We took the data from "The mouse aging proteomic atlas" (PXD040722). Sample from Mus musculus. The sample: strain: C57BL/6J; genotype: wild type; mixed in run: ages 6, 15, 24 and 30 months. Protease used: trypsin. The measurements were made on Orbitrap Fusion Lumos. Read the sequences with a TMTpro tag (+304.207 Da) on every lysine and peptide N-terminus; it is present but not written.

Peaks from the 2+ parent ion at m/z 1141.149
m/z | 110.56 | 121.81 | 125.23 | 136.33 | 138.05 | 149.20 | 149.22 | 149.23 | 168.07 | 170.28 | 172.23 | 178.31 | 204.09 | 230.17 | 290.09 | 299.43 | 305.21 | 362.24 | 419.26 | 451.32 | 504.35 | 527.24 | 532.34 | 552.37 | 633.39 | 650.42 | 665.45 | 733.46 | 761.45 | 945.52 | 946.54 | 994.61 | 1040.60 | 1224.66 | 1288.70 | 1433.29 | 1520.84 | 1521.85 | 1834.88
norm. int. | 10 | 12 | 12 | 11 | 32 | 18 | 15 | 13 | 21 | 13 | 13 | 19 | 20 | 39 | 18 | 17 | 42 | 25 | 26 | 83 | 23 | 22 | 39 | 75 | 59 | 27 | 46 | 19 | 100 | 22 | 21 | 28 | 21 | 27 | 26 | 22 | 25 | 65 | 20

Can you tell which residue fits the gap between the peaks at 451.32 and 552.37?
The observed gap, 101.05, agrees with the residue mass of threonine (T), 101.05.

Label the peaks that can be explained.
761.45 = b5 | 451.32 = y1 | 552.37 = y2 | 633.39 = b4 | 665.45 = y3 | 305.21 = intact tag | 532.34 = b3 | 994.61 = y6 | 419.26 = b2 | 362.24 = b1 | 1520.84 = y11 | 504.35 = a3 | 527.24 = int. PSIND | 1040.60 = b8-18

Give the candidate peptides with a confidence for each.
GGLTQPSINDSLEITK
Assignment confidence: 0.99